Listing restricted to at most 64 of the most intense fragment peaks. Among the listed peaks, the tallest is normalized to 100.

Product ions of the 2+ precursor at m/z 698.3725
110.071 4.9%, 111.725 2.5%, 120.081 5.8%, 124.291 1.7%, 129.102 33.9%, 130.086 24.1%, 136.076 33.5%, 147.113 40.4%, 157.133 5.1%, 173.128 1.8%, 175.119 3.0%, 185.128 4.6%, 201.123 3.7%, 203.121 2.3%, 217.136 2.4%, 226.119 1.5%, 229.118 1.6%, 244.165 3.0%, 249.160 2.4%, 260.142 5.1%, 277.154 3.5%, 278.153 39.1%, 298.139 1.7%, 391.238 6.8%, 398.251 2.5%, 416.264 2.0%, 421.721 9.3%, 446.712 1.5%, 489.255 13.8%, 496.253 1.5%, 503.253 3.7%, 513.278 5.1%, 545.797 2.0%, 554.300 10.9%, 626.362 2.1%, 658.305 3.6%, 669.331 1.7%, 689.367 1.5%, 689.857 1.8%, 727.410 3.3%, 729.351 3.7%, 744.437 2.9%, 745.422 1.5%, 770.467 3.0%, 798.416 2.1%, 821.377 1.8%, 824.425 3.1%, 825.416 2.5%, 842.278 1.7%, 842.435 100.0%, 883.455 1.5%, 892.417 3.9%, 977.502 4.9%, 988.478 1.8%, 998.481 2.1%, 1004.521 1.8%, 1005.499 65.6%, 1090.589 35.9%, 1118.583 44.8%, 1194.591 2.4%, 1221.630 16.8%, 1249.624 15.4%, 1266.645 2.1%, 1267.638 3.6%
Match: LAGRDLTDYLMK
Chance of being right: 99%
Formula: C61H102N16O19S; Precursor mass error: +5.5 ppm; Explained intensity: 87%; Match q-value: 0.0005; Peptide ends: one end was not made by the enzyme
Annotated peaks: 842.435 = b8, 1005.499 = b9, 1118.583 = b10, 147.113 = y1, 278.153 = y2, 1090.589 = a10, 129.102 = y1-18, 136.076 = imm Y, 130.086 = y1-17, 1221.630 = a11, 1249.624 = b11, 554.300 = y4, 421.721 = b8^2, 391.238 = y3, 260.142 = y2-18, 513.278 = b5, 157.133 = a2, 977.502 = a9, 185.128 = b2, 503.253 = b9^2, 201.123 = DL-28 internal, 277.154 = YL internal, 727.410 = b7, 824.425 = b8-18, 398.251 = b4, 825.416 = b8-17, 249.160 = YL-28 internal, 1194.591 = y10-17, 998.481 = y8, 626.362 = b6, 988.478 = b9-17, 689.857 = precursor-17^2, 669.331 = y5, 229.118 = DL internal, 496.253 = b5-17, 883.455 = y7, 689.367 = precursor-18^2

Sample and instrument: Biological source: Mus musculus. Digested with trypsin. Acquisition: HCD on Orbitrap Exploris 480.